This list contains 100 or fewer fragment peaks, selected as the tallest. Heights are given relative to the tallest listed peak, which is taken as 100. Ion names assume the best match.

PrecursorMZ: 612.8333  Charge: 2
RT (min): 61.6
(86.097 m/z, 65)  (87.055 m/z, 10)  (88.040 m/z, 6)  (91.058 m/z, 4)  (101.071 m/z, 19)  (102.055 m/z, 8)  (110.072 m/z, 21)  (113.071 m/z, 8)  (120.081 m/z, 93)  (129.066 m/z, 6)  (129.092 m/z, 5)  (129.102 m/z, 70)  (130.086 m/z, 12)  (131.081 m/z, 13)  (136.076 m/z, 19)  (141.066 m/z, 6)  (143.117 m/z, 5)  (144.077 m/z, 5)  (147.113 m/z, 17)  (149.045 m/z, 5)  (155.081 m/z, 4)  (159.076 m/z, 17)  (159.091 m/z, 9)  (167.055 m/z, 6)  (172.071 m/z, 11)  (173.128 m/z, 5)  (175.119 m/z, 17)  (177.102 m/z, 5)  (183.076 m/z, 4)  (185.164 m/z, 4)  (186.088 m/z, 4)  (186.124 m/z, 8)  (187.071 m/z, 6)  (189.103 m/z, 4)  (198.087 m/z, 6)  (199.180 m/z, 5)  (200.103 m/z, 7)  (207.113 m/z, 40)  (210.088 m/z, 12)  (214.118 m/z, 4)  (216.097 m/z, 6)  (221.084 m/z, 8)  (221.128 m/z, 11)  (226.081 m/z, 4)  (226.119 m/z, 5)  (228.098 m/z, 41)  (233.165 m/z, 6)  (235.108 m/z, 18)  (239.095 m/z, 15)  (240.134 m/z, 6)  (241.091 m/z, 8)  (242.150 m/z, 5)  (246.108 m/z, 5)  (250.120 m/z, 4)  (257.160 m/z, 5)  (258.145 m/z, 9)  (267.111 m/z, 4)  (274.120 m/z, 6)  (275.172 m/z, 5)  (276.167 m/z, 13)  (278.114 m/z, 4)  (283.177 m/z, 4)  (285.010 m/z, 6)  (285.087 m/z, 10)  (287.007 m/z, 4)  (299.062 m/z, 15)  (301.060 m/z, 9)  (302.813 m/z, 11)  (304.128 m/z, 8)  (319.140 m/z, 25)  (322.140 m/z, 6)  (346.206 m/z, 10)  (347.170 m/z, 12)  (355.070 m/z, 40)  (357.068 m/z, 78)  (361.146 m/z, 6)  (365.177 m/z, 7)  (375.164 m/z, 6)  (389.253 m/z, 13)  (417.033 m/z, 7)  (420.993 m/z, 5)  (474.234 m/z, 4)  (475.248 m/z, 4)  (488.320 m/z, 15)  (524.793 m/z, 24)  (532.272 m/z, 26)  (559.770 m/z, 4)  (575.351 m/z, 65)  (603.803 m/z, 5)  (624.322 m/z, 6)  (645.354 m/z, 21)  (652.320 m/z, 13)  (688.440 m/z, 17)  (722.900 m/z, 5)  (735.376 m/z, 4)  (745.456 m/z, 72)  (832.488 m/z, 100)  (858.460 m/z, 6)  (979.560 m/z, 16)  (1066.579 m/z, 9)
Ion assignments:
175.119	y1 +R
276.167	y2 +T
389.253	y3 +L
488.320	y4 +V
575.351	y5 +S
688.440	y6 +I
745.456	y7 +G
832.488	y8 +S
979.560	y9 +F
1066.579	y10 +S
159.076	b2 +AS
246.108	b3 +S
524.793	y10-H2O++
141.066	b2-H2O
228.098	b3-H2O
375.164	b4-H2O
131.081	a2
207.113	internal-SF-CO
235.108	internal-SF
240.134	internal-SGI-H2O
258.145	internal-SGI
304.128	internal-SSF-H2O
322.140	internal-SSF
86.097	imm(L/I)
120.081	imm(F)
Best hit: ASSFSGISVLTR - high
PTMs: none
Formula: C53H89N15O18
Theoretical neutral mass: 1223.6510 Da
Precursor mass error: +0.9 ppm
Share of listed intensity explained: 47%
Bond coverage: 10 of 11
Species: Mus musculus
Precursor neutral mass: 1223.652 Da
Residues the ladder does not order: A1-S2
Looks chimeric with: NGFIQSLKDDPSQSANVLGEAQK [z=4] - y1 147.113, b2 172.071, y2 275.172, b3 319.140, y3 346.206, y4 475.248, y5 532.272, y6 645.354

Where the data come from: The biological source of the sample is Mus musculus. Sample conditions: strain: NRAS-mutated mouse melanoma cells; material: cultured melanoma cells; medium: HAM F-12 with 10% fetal bovine serum; extract: anti-ARAF immunoprecipitation, on-bead tryptic digest. Protein digestion was performed with trypsin. Peptides were fragmented with HCD and the spectra were recorded on Q Exactive HF-X.